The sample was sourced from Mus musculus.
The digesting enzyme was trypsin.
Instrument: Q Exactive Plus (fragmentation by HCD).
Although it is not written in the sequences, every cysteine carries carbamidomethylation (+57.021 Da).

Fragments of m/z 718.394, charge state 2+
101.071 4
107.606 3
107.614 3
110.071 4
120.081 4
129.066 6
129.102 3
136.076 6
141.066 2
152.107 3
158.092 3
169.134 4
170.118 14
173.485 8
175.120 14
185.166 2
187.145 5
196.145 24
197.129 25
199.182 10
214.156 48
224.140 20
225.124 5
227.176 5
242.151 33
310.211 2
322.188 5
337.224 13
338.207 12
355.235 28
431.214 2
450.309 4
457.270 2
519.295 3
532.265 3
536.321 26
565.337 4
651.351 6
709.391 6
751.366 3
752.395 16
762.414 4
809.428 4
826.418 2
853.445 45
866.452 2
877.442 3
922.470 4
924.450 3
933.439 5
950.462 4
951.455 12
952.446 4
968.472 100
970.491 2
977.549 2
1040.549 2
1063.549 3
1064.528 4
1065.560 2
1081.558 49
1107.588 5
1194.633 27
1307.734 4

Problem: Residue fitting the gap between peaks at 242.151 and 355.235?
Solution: Subtraction gives 113.084, which matches the residue mass of leucine or isoleucine (L/I) (113.084).

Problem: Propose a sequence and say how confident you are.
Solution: {"QLLLDTTDK[hydroxyisobutyryl]FR": "90%"}

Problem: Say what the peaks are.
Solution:
101.071,a1
120.081,immonium F
158.092,y1-NH3
175.120,y1
199.182,int. LL-CO
214.156,a2
224.140,b2-H2O
225.124,b2-NH3
227.176,int. LL
242.151,b2
322.188,y2
337.224,b3-H2O
338.207,b3-NH3
355.235,b3
431.214,int. TDK[hydroxyisobutyryl]
450.309,b4-H2O
519.295,y3-NH3
532.265,int. TTDK[hydroxyisobutyryl]
536.321,y3
565.337,b5-H2O
651.351,y4
709.391,precursor-H2O²⁺
752.395,y5
853.445,y6
950.462,y7-H2O
968.472,y7
1063.549,y8-H2O
1064.528,y8-NH3
1081.558,y8
1194.633,y9
1307.734,y10

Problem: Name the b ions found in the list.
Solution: b2 and b3.

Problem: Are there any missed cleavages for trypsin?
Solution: The peptide contains none.

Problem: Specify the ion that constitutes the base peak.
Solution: The signal at m/z 968.472 corresponds to y7, namely the last 7 residues (DTTDKFR), charge 1+.